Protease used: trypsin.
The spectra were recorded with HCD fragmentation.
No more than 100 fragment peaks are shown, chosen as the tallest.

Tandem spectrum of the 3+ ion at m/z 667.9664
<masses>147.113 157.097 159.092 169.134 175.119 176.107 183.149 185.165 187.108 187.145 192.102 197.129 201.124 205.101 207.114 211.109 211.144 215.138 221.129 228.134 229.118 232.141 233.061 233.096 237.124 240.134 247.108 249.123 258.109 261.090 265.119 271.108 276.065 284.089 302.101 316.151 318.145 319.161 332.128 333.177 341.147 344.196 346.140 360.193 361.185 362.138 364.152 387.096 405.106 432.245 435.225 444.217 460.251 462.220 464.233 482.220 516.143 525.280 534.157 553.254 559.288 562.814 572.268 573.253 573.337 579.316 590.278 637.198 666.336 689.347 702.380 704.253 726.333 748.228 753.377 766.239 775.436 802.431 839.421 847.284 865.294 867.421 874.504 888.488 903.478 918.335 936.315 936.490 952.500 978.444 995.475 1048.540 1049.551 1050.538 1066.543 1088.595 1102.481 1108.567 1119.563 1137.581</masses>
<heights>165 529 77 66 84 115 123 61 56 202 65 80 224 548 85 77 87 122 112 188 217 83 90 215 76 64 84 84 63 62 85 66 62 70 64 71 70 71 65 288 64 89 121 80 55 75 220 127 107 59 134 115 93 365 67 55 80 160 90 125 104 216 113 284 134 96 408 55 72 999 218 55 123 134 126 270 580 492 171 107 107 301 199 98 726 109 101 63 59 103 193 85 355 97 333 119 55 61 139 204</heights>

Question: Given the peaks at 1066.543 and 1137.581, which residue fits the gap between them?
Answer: They sit 71.038 apart, and that matches alanine (A) (residue mass 71.037).

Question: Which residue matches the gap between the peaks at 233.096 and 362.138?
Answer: The gap equals 129.042 and corresponds to glutamate (E), which has a residue mass of 129.043.

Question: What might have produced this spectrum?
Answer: TMEGDCEVAYTIVQEGEK - high, 99%

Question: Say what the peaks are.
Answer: y1 (147.113) | internal TI-CO (187.145) | internal TI-H2O (197.129) | internal EV-CO (201.124) | a2 (205.101) | internal EV-H2O (211.109) | internal TI (215.138) | internal VQ (228.134) | internal EV (229.118) | internal CE (233.061) | b2 (233.096) | internal YT-CO (237.124) | internal YT-H2O (247.108) | internal QE (258.109) | internal ME (261.090) | internal YT (265.119) | internal GDC (276.065) | internal EGD-H2O (284.089) | internal EGD (302.101) | y3-NH3 (316.151) | internal CEV (332.128) | y3 (333.177) | b3 (362.138) | internal EGDC (405.106) | internal VAYT (435.225) | y4 (462.220) | y5-H2O (572.268) | y5-NH3 (573.253) | y5 (590.278) | b6 (637.198) | y6 (689.347) | y13-NH3 2+ (726.333) | b7-H2O (748.228) | b7 (766.239) | y7 (802.431) | y8 (903.478) | b9-H2O (918.335) | y9-H2O (1048.540) | y9 (1066.543) | y10-H2O (1119.563) | y10 (1137.581)

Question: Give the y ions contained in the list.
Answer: y1, y3, y4, y5, y6, y7, y8, y9 and y10.

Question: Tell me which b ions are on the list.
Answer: b2, b3, b6 and b7.